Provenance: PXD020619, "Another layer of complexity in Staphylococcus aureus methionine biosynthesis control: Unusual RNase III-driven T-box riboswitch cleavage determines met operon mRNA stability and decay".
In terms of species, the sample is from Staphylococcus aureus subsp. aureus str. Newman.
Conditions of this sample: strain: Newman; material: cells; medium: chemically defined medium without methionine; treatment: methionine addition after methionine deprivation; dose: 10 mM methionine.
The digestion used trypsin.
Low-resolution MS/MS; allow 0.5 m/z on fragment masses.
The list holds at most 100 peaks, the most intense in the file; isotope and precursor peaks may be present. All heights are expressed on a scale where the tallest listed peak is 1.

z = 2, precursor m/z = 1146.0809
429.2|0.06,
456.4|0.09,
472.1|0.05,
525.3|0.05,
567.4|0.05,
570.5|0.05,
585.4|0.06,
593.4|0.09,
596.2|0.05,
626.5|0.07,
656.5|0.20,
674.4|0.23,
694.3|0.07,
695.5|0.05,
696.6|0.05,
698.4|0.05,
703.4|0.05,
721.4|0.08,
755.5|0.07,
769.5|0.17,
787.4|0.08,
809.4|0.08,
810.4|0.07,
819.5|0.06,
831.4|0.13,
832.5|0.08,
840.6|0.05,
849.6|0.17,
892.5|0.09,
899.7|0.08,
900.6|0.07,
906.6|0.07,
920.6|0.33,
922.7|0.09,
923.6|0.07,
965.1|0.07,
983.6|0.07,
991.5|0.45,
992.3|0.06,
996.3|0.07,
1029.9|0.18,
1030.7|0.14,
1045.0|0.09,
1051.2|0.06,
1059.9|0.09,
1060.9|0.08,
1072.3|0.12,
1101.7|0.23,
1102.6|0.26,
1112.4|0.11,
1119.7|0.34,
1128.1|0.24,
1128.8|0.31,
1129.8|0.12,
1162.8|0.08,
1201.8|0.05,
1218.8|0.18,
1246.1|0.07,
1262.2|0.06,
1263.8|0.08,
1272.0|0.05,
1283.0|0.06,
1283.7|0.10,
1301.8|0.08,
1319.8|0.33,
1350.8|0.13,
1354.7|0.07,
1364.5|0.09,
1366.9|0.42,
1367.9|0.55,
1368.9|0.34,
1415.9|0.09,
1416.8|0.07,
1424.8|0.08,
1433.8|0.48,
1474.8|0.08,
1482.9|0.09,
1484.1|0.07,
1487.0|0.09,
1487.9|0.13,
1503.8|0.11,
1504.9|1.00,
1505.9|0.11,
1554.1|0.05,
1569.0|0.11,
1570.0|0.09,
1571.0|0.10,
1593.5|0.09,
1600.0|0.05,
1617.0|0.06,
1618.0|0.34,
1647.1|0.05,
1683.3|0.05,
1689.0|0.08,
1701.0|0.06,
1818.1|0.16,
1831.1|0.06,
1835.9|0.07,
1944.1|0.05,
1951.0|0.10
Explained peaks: 593.4 is y5; 721.4 is y6 +Q; 849.6 is y7 +Q; 920.6 is y8 +A; 991.5 is y9 +A; 1119.7 is y10 +Q; 1218.8 is y11 +V; 1319.8 is y12 +T; 1433.8 is y13 +N; 1504.9 is y14 +A; 1618.0 is y15 +I; 1689.0 is y16 +A; 1818.1 is y17 +E; 674.4 is b7; 787.4 is b8 +I; 1571.0 is b16; 1835.9 is b18 +QH; 1951.0 is b19 +D; 703.4 is y6-H2O; 831.4 is y7-H2O; 1101.7 is y10-H2O; 1102.6 is y10-NH3; 1301.8 is y12-H2O; 1415.9 is y13-H2O; 1487.0 is y14-H2O; 1487.9 is y14-NH3; 1600.0 is y15-H2O; 585.4 is b6-H2O; 656.5 is b7-H2O; 769.5 is b8-H2O; 840.6 is b9-H2O; 1283.7 is b13-NH3; 1354.7 is b14-NH3; 1424.8 is b15-H2O; 456.4 is y4 or b5-H2O; 1505.9 is y14 isotope
Proposed sequence: MTGLAEAIANTVQAAQQHDSVK(+8.01) 0.99
Mods: a heavy SILAC label on K22
Molecular formula: C89[13C]6H159N27[15N]2O34S
Calculated monoisotopic mass: 2290.1467 Da
Mass error: +0.2 ppm
Matched intensity: 51%
Backbone bonds with an ion: 15 of 21
From protein: Phenol-soluble modulin beta 2 (NWMN_2620, A0A0H3KSC6)
Neutral mass: 2290.147 Da